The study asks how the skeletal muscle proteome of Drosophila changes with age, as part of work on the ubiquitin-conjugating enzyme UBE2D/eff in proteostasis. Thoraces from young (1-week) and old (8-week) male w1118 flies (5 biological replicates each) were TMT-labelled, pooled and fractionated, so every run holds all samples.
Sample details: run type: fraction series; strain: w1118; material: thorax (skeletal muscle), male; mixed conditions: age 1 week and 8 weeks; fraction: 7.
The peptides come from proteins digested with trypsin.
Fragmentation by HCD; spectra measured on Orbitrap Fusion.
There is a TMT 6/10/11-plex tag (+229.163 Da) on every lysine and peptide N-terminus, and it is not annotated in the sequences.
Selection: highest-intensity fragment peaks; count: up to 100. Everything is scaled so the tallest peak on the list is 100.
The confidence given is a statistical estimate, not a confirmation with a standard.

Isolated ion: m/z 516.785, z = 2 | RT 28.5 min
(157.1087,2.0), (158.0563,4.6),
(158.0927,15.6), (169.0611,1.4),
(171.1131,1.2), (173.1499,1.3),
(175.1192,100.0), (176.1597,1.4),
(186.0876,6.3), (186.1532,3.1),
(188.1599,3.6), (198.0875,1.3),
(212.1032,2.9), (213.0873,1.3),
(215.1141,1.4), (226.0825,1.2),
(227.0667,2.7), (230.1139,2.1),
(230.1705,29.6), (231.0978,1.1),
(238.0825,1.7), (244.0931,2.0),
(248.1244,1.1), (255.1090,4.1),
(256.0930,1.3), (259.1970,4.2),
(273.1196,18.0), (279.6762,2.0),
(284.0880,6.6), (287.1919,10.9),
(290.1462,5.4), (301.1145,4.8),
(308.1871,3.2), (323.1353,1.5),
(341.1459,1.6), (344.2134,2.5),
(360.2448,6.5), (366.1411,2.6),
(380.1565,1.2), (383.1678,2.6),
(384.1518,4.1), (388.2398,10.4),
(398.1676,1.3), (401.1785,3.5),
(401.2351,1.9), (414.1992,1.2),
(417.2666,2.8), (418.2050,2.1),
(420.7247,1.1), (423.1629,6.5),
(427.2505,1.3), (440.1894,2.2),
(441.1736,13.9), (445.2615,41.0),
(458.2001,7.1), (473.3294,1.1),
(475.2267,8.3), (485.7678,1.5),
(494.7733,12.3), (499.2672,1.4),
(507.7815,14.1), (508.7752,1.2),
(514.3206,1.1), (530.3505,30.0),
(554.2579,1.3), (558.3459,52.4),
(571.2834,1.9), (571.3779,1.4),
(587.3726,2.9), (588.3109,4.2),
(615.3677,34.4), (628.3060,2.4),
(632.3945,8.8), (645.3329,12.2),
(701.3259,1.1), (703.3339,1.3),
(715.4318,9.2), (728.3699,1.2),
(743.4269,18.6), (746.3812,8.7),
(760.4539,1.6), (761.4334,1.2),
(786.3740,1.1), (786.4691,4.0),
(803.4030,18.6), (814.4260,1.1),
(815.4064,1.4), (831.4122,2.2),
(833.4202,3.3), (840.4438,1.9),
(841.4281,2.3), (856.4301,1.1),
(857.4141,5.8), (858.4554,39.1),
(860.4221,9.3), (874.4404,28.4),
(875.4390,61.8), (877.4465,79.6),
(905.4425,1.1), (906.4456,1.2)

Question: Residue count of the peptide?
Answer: Residue count: 8.

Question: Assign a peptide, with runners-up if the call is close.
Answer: GTGLGQDR 99%

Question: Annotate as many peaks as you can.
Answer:
157.1087: y1-H2O
158.0927: y1-NH3
171.1131: GL internal
175.1192: y1
186.0876: GQ internal
230.1705: cleaved tag
244.0931: QD internal
259.1970: a1
273.1196: y2-NH3
287.1919: b1
290.1462: y2
301.1145: GQD internal
360.2448: a2
388.2398: b2
401.1785: y3-NH3
414.1992: LGQD internal
417.2666: a3
418.2050: y3
427.2505: b3-H2O
445.2615: b3
458.2001: y4-NH3
475.2267: y4
507.7815: prec-H2O^2
530.3505: a4
558.3459: b4
571.2834: y5-NH3
587.3726: a5
588.3109: y5
615.3677: b5
628.3060: y6-NH3
645.3329: y6
715.4318: a6
728.3699: y7-H2O
743.4269: b6
746.3812: y7
840.4438: b7-H2O
841.4281: b7-NH3
858.4554: b7

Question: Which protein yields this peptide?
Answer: Acetyl-CoA carboxylase, isoform A (Acc, A1Z784), residues 229 to 236 (shared; other genes: 1).

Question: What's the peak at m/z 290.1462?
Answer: That peak, m/z 290.1462, is y2: the last 2 residues (DR), charge 1+.

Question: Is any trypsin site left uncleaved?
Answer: No missed sites.

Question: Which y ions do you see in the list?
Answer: y1, y2, y3, y4, y5, y6 and y7.